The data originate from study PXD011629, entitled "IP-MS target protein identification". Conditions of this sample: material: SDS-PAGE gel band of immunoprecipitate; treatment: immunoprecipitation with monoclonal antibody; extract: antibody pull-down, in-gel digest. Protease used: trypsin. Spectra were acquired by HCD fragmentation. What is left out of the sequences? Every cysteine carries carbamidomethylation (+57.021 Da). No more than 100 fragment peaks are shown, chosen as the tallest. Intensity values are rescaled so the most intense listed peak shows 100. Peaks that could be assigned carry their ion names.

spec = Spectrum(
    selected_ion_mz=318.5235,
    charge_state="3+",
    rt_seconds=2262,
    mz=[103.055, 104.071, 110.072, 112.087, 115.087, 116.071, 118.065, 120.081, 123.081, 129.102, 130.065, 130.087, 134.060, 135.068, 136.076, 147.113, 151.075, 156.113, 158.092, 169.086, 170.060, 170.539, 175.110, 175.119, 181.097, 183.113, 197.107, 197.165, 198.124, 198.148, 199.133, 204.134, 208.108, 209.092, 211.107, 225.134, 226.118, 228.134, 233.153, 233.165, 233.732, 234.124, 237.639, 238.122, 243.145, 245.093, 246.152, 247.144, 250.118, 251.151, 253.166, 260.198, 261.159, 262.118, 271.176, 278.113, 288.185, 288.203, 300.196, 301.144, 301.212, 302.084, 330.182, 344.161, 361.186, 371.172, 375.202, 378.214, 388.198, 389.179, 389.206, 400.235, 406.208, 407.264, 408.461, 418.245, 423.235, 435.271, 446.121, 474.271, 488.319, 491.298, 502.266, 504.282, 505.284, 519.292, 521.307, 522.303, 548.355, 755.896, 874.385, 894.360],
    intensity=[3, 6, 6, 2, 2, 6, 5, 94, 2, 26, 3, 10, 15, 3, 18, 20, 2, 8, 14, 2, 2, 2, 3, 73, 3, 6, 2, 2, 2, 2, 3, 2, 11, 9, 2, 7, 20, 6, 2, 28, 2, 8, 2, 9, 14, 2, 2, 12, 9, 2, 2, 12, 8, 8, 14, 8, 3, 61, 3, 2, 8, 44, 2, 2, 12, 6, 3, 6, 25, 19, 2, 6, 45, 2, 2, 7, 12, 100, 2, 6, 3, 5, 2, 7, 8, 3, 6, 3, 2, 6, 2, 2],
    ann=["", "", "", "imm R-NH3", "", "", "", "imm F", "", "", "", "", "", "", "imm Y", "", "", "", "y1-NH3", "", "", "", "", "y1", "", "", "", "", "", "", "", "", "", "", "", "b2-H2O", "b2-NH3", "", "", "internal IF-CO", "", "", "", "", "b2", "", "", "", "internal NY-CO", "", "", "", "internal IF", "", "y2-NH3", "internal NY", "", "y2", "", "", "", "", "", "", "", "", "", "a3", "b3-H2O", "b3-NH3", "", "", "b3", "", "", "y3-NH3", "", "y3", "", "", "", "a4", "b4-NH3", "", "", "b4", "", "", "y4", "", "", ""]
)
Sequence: KNYIFLR
Probability: 0.99
PTMs: none
Chemical formula: C46H72N12O10
Calculated mass: 952.5494 Da
Cleavages seen: 5 of 6